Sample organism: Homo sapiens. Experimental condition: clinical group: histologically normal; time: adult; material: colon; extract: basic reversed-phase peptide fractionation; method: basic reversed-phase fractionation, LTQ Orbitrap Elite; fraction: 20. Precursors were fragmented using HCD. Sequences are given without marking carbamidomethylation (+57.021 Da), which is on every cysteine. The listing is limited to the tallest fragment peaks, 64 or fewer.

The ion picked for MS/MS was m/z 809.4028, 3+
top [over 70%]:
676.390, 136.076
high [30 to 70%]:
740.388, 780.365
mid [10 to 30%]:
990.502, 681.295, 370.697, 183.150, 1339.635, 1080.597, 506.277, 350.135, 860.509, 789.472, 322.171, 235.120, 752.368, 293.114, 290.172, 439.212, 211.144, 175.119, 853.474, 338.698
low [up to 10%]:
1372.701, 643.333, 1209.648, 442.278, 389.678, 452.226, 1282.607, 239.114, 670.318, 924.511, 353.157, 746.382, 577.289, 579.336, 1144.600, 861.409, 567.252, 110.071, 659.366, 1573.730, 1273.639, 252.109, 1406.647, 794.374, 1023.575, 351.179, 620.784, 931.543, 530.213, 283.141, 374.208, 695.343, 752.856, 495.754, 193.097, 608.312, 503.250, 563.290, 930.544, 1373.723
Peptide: GDGVTHNVPIYEGYALPHAIM[+15.9949]R (prob. 0.99)
Modified residues: oxidation on M21
Calculated monoisotopic mass: 2425.1849 Da
Error: +0.7 ppm
Measured neutral mass: 2425.187 Da
Order taken from the database: G1-H6, A19-M21
Identified fragments:
imm(H) 110.071
imm(Y) 136.076
y1 175.119
internal PI-CO 183.150
internal PI 211.144
internal PH 235.120
internal TH 239.114
internal HN 252.109
y5-CH4SO(2+) 290.172
internal YE 293.114
y5(2+) 322.171
y6-CH4SO(2+) 338.698
internal YEG 350.135
internal HNV 351.179
internal THN 353.157
y6(2+) 370.697
internal PIY 374.208
b9(2+) 439.212
y4-CH4SO 442.278
internal VTHN 452.226
b10(2+) 495.754
internal PIYE 503.250
y4 506.277
b6 567.252
b11(2+) 577.289
y5-CH4SO 579.336
y5 643.333
b13(2+) 670.318
y6-CH4SO 676.390
b7 681.295
y6 740.388
a8 752.368
b8 780.365
y7-CH4SO 789.472
y7 853.474
y8-CH4SO 860.509
y8 924.511
b10 990.502
y9-CH4SO 1023.575
y10-CH4SO 1080.597
y10 1144.600
y11 1273.639
b12 1282.607
b13 1339.635
y12-CH4SO 1372.701
b15 1573.730